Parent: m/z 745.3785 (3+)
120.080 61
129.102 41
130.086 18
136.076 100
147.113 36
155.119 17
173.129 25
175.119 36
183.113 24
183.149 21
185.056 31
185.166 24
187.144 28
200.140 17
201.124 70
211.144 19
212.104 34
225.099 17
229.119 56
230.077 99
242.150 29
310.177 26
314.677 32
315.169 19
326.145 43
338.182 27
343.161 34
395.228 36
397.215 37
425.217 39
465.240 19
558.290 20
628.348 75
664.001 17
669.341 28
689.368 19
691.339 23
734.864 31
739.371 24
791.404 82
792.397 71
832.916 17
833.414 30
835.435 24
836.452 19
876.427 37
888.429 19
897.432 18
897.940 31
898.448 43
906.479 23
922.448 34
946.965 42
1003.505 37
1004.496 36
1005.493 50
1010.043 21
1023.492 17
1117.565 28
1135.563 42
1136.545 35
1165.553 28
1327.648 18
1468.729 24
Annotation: 129.102 = y1-H2O | 130.086 = y1-NH3 | 136.076 = imm Y | 147.113 = y1 | 201.124 = a2 | 229.119 = b2 | 310.177 = y2 | 315.169 = internal VSGA | 425.217 = internal PNNV | 465.240 = internal ISTY | 669.341 = y18+++ | 691.339 = y12++ | 734.864 = y13++ | 739.371 = y7 | 791.404 = y14++ | 835.435 = b8-H2O | 876.427 = y8 | 897.940 = y16++ | 898.448 = y16++ isotope | 1003.505 = y18++ | 1004.496 = y9 | 1117.565 = b10 | 1468.729 = y13
Rank 1: LDPNNVISTYLQHDVSGAYK, 0.99
Theoretical neutral mass: 2233.1015 Da | Mass error: +5.4 ppm | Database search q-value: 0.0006 | Precursor neutral mass: 2233.114 Da

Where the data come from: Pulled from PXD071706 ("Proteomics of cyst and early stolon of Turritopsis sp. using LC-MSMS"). Sample conditions: organism: Turritopsis sp; material: cyst; treatment: mechanical injury. Peptides were produced with trypsin as the protease. The spectra come from LTQ Orbitrap, and fragmentation was by HCD.